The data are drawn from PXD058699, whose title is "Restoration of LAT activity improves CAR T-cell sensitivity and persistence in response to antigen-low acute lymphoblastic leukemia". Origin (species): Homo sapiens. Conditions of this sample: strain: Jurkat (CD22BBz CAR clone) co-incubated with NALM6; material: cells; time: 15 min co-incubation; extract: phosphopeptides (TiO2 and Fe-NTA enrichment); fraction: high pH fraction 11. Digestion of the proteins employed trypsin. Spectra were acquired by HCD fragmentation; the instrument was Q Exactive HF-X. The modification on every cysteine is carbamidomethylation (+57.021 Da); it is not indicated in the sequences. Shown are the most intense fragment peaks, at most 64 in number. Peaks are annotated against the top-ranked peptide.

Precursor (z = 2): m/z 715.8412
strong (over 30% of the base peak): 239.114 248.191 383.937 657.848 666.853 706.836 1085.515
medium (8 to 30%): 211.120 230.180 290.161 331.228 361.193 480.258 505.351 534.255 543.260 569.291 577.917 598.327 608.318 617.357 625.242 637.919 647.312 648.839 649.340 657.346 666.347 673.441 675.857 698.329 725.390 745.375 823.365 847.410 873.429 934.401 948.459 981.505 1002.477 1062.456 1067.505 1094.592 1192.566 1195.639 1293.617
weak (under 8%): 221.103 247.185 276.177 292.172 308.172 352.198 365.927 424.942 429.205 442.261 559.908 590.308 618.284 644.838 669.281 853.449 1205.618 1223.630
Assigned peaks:
  211.12 a2
  221.10 b2-H2O
  230.18 y2-H2O
  239.11 b2
  248.19 y2
  331.23 y3-H3PO4
  352.20 b3
  429.21 y3
  480.26 b4
  543.26 b9-H3PO4^2+
  590.31 b5-H2O
  598.33 y10-H3PO4^2+
  608.32 b5
  647.31 y10^2+
  666.85 precursor-H3PO4^2+
  669.28 y5-NH3
  706.84 precursor-H2O^2+
  725.39 y6-H3PO4
  745.38 b6
  823.37 y6
  853.45 y7-H3PO4
  873.43 b7
  934.40 y7-NH3
  981.51 y8-H3PO4
  1002.48 b8
  1062.46 y8-NH3
  1085.52 b9-H3PO4
  1094.59 y9-H3PO4
  1192.57 y9
  1195.64 y10-H3PO4
  1293.62 y10
Candidate: HTLQQHQET[+79.9663]PK[+4.0251]
Assignment confidence: 99%
Molecular formula: C57H88[2H]4N19O22P | Calculated monoisotopic mass: 1429.6653 Da | Mass error: +1.8 ppm | Share of listed intensity explained: 60% | Cleavages seen: 9 of 10 | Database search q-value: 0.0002 | Taxon: Homo sapiens | Precursor neutral mass: 1429.668 Da